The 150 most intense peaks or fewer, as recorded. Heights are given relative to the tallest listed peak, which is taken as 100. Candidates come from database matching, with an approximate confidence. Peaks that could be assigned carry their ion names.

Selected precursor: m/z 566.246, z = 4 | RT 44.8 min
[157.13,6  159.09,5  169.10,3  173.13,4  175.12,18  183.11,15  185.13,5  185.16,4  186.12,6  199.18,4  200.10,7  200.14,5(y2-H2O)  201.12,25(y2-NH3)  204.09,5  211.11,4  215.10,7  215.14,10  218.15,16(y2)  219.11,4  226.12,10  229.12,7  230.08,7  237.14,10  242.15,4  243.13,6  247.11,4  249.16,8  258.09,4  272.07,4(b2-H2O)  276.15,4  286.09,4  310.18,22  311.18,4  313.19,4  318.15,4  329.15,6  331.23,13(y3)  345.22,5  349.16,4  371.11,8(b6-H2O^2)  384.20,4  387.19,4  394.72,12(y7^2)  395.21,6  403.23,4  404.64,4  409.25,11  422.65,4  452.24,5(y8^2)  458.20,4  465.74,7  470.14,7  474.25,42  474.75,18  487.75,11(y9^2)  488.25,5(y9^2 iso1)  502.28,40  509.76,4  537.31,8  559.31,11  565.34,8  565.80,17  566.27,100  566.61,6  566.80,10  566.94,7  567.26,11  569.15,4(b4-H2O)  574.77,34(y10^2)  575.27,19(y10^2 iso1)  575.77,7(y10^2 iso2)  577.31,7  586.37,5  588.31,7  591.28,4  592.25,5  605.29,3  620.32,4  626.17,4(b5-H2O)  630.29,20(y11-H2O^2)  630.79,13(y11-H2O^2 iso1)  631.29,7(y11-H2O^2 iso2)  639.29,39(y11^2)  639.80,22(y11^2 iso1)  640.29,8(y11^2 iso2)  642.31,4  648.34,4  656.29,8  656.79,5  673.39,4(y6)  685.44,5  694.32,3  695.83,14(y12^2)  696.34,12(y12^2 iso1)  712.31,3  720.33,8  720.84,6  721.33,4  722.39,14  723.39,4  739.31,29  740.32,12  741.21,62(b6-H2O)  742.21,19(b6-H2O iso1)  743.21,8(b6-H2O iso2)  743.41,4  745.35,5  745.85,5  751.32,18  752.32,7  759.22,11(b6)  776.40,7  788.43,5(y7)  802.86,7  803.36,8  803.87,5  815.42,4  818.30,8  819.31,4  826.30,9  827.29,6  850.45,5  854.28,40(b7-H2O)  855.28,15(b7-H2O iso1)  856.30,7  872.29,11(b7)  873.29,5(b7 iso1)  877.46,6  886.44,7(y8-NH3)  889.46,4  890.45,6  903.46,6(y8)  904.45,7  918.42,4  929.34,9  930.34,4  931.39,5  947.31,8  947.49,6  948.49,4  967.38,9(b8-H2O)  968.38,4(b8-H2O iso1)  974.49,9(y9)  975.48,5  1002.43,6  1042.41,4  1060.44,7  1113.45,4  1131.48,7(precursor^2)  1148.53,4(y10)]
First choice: EC[Carbamidomethyl]C[Carbamidomethyl]HGDLLEC[Propionamide]ADDRADLAK (fairly high, 90%)
Modifications: carbamidomethylation on C2, carbamidomethylation on C3 and propionamide on C10
Monoisotopic mass: 2260.9511 Da
Intensity explained: 37%
Residues whose order the peaks leave open: E1-D6, R14-D16, A18-K19

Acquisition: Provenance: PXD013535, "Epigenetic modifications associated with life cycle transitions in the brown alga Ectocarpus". The sample was obtained from Ectocarpus siliculosus. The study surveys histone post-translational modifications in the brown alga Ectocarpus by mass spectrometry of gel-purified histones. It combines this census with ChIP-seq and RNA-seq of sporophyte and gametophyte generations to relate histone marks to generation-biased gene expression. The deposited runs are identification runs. The sample: strain: Ec32; material: histones from isolated nuclei; extract: acid-extracted histones, SDS-PAGE gel band, protease digest. For digestion, trypsin was used. Fragmentation: HCD; instrument: Q Exactive HF-X.